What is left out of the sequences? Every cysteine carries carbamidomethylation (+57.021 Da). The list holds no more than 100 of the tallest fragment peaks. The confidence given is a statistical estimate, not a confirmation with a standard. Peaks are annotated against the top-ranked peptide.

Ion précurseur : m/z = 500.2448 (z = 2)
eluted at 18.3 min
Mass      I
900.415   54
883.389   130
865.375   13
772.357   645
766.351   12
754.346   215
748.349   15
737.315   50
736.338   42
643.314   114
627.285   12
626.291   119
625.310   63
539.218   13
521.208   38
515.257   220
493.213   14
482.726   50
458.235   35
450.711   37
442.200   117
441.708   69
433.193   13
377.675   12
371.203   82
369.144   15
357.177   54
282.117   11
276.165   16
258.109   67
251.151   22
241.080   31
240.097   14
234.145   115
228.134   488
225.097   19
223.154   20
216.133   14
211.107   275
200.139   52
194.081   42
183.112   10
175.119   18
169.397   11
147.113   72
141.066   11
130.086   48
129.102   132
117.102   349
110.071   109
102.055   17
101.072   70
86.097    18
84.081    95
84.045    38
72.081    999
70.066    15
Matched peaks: 72.081 immonium V | 772.357 y7 | 228.134 b2 | 211.107 b2-NH3 | 515.257 y5 | 754.346 y7-H2O | 129.102 y1-H2O | 883.389 y8-NH3 | 626.291 y6-NH3 | 442.200 y8-NH3++ | 234.145 y2 | 643.314 y6 | 110.071 immonium H | 84.081 immonium K-NH3 | 371.203 y3 | 147.113 y1 | 101.072 immonium Q | 441.708 y8-H2O++ | 258.109 internal QE | 625.310 y6-H2O | 357.177 b3 | 900.415 y8 | 200.139 a2 | 130.086 y1-NH3 | 84.045 immonium E-H2O | 450.711 y8++ | 458.235 y4 | 225.097 internal SH | 102.055 immonium E | 216.133 y2-H2O | 240.097 internal QE-H2O | 766.351 b7 | 377.675 y7-H2O++ | 282.117 internal GSH
Call: VQEQGSHSK, 99%
Mods: none
Molecular formula: C40H66N14O16
Calculated monoisotopic mass: 998.4781 Da
Precursor error: -3.1 ppm
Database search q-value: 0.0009
Protein match: Myosin-10 (Myh10, Q61879)
Residues: 554-562
Protein's organism: Mus musculus
Precursor neutral mass: 998.475 Da
Order taken from the database: none

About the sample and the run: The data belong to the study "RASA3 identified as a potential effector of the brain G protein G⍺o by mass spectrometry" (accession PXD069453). This one is from Mus musculus. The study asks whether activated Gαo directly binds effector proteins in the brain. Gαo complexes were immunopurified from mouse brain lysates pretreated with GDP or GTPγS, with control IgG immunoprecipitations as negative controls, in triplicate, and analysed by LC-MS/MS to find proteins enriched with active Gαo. Whole brain lysate pretreated with GDP or GTPγS; anti-Gαo or control IgG crosslinked-bead IP; short SDS-PAGE gel plug, in-gel trypsin digestion; nanoACQUITY UPLC C18, Q Exactive Plus DDA HCD. Conditions of this sample: material: whole brain lysate immunoprecipitate; treatment: anti-Gαo IP, GDP; dose: 100 µM nucleotide; extract: gel plug in-gel tryptic digest. Enzyme: trypsin. Mass spectrometer used: Q Exactive Plus.